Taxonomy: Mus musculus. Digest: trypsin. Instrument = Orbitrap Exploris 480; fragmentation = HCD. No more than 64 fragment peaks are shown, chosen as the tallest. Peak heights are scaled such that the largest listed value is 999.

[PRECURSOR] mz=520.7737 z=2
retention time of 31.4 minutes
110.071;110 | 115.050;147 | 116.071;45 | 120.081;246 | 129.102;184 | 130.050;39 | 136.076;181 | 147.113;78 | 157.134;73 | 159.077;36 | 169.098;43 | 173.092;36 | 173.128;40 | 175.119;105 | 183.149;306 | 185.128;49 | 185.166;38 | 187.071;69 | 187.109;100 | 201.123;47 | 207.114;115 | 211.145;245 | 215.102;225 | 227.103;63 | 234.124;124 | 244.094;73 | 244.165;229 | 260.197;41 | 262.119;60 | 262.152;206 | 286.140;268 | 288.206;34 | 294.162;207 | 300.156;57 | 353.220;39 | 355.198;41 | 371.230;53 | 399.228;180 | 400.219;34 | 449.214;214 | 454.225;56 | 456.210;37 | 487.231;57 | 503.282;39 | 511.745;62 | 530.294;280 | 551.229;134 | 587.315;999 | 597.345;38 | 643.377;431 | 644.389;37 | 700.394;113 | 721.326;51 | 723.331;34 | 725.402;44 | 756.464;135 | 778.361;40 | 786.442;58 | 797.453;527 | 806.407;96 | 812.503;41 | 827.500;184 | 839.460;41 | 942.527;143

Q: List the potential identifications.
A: GGEPLPLDSR
Probability correct: 0.99

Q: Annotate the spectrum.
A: y1 at 175.119 | y2 at 262.152 | y5 at 587.315 | y5²⁺ at 294.162 | y6 at 700.394 | y7 at 797.453 | y7²⁺ at 399.228 | b2 at 115.050 | b3 at 244.094 | b5 at 454.225
Likely interfering peptide: VDALLSAQPK, charge 2, m/z 521.30; its peaks: y1 at 147.113 | b2 at 215.102 | y2 at 244.165 | b3 at 286.140 | y5 at 530.294 | y6 at 643.377 | y7 at 756.464 | y8 at 827.500 | y9 at 942.527